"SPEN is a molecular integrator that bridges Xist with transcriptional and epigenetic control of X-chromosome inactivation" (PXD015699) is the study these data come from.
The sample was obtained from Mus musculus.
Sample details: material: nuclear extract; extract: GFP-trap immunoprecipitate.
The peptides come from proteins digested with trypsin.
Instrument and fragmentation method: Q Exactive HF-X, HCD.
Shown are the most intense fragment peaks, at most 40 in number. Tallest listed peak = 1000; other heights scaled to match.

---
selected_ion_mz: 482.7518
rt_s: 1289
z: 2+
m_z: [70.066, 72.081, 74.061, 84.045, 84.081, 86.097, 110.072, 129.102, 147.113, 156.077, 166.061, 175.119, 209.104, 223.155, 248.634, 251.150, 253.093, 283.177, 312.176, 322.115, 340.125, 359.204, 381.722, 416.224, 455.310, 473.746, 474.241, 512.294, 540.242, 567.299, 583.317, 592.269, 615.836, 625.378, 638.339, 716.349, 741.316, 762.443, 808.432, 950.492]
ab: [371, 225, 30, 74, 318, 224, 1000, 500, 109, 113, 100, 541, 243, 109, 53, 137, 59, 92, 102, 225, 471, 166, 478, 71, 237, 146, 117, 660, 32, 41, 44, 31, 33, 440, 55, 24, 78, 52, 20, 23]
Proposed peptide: SDHLSLHR
ID confidence: 99%
Chemical formula: C40H65N15O13
Theoretical neutral mass: 963.4886 Da
Error: +0.4 ppm
Matched intensity: 61%
Bonds covered: 6 of 7
Precursor neutral mass: 963.489 Da
Peak assignments: 86.097 is imm(L/I); 110.072 is imm(H); 175.119 is y1; 223.155 is internal-HL-CO; 251.150 is internal-HL; 253.093 is internal-DH; 312.176 is y2; 322.115 is b3-H2O; 340.125 is b3; 381.722 is y6++; 473.746 is p-H2O++; 474.241 is p-NH3++; 512.294 is y4; 540.242 is b5; 625.378 is y5; 762.443 is y6